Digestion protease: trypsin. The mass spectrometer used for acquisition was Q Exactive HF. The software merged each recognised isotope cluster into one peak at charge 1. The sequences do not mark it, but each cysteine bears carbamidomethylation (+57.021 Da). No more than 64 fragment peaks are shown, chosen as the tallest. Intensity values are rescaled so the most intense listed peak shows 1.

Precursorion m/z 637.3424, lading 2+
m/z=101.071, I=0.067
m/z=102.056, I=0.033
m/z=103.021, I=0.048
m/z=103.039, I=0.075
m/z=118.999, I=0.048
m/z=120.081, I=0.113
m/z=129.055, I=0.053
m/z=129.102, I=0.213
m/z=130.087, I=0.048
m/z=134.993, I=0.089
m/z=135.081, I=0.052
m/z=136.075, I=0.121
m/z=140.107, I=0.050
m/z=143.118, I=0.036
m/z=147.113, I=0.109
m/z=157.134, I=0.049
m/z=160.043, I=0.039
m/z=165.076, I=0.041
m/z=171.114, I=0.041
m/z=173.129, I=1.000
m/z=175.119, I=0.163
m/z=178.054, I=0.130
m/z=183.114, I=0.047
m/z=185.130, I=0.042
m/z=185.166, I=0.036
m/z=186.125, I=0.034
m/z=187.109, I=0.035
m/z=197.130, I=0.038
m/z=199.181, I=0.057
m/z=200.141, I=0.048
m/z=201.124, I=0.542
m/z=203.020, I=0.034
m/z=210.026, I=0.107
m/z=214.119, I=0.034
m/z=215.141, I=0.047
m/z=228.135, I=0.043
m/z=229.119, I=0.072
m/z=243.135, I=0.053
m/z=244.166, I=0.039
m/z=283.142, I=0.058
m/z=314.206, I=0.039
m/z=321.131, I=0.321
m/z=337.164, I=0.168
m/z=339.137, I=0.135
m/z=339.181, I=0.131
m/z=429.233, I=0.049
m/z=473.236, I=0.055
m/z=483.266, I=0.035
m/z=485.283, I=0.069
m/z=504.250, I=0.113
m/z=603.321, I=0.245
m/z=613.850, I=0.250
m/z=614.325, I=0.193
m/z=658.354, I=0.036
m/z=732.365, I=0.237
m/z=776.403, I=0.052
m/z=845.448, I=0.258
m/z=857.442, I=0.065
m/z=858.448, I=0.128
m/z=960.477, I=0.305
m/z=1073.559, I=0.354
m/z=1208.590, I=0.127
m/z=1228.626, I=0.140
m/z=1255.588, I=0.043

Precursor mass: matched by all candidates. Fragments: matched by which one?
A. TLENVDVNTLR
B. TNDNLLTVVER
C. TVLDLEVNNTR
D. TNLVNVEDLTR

Answer: C

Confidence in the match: near certain
Assigned peaks: [(102.056, "immonium E"), (173.129, "a2"), (175.119, "y1"), (183.114, "b2-H2O"), (186.125, "internal VN-CO"), (201.124, "b2"), (214.119, "internal VN"), (215.141, "internal LE-CO"), (229.119, "internal LD"), (243.135, "internal LE"), (314.206, "b3"), (429.233, "b4"), (504.250, "y4"), (603.321, "y5"), (732.365, "y6"), (845.448, "y7"), (960.477, "y8"), (1073.559, "y9")]